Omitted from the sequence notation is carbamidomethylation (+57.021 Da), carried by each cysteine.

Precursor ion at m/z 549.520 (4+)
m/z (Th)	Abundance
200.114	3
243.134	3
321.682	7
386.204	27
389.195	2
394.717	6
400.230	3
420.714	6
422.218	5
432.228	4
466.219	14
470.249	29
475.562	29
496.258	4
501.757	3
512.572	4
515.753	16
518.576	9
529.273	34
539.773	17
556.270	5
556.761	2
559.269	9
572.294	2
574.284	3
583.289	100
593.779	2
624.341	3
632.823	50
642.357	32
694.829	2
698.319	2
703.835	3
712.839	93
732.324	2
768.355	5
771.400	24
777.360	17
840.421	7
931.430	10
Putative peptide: (carb)-RVTELECVSSQANAVHSHK (medium)
Fragment assignments: 200.114 b1, 243.134 internal-EL, 321.682 b5++, 386.204 b6++, 389.195 y11+++, 400.230 b3, 422.218 y12+++, 432.228 y8++, 466.219 b7++, 475.562 y13+++, 496.258 y9++, 515.753 b8++, 518.576 y14+++, 529.273 b4, 539.773 y10++, 556.270 y15+++, 559.269 b9++, 574.284 y11-H2O++, 583.289 y11++, 593.779 b10-H2O++, 624.341 b5-H2O, 632.823 y12++, 642.357 b5, 703.835 y13-H2O++, 712.839 y13++, 768.355 y14-H2O++, 771.400 b6, 777.360 y14++, 931.430 b7

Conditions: Sampled organism(s): Mus musculus. The sample: run type: fraction series; strain: C57BL/6; material: hippocampus; extract: synaptosome fraction; treatment: DSSO cross-linking; fraction: SCX fraction 18. The proteins were cleaved with trypsin. Fragment spectra were generated by CID and measured on LTQ Orbitrap Elite.